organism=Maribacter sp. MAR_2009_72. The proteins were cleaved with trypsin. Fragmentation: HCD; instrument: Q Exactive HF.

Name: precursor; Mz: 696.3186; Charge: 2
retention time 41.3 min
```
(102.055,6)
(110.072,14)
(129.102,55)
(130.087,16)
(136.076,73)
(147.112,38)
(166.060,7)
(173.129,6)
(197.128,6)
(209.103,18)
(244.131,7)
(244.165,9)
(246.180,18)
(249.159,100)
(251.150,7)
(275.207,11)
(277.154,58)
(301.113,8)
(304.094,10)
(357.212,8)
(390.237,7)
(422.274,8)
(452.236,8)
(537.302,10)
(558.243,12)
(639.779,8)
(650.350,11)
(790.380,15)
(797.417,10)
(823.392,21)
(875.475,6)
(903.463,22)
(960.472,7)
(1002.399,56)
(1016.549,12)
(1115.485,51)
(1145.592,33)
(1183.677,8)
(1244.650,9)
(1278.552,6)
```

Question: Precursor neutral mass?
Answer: (m/z − 1.00728) × 2 = 1390.623 Da.

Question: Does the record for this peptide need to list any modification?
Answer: No, there is none to report.

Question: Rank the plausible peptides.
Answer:
1) ADNMYFPYDKK [99%]

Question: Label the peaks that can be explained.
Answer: 136.08 -> Y immonium, 1002.40 -> b8, 129.10 -> y1-18, 147.11 -> y1, 130.09 -> y1-17, 275.21 -> y2, 650.35 -> y5, 797.42 -> y6, 301.11 -> b3, 960.47 -> y7, 390.24 -> y3

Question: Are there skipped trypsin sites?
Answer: It contains 1, located after K10.